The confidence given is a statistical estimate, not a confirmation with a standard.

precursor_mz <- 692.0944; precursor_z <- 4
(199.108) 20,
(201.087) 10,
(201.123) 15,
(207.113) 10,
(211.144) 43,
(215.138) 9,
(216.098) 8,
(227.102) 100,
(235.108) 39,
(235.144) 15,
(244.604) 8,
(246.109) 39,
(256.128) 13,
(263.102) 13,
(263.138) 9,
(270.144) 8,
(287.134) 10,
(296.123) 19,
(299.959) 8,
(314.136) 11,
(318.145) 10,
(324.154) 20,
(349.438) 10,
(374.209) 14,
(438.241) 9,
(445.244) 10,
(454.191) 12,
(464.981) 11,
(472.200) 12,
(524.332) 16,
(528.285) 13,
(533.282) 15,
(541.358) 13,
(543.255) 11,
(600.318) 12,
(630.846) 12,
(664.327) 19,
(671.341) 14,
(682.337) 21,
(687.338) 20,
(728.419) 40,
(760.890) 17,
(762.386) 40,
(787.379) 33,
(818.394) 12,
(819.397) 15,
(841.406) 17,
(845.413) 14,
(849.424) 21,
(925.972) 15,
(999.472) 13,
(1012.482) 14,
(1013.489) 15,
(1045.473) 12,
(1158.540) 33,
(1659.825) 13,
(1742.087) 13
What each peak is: y4+ at 541.36 | y12++ at 687.34 | y13++ +F at 760.89 | y14++ +D at 818.39 | b3+ +SAS at 246.11 | b5+ +PE at 472.20 | b7+ +PI at 682.34 | b8+ +Y at 845.41 | y4-NH3+ at 524.33 | y6-NH3+ at 728.42 | b5-H2O+ at 454.19 | b7-H2O+ at 664.33 | b10-H2O+ at 999.47 | internal-ASP at 256.13 | internal-SPE-H2O at 296.12 | internal-SPE at 314.14 | internal-PEP at 324.15 | internal-PIY at 374.21 | internal-PIYA at 445.24 | internal-PEPIYA at 671.34
Likeliest peptide: SASPEPIYATIDFDEANQAGFPLRR
Probability correct: 90%
Modified residues: none
Calculated monoisotopic mass: 2764.3457 Da
Error: +1.0 ppm
Matched intensity: 34%
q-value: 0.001
Order not fixed by the main ion series: S1-S3, P4-E5, P6-I7, A9-I11, D14-F21, P22-R25

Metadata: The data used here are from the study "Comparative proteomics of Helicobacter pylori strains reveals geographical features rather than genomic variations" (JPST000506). Conditions of this sample: organism: Helicobacter pylori. Proteolytic enzyme: trypsin.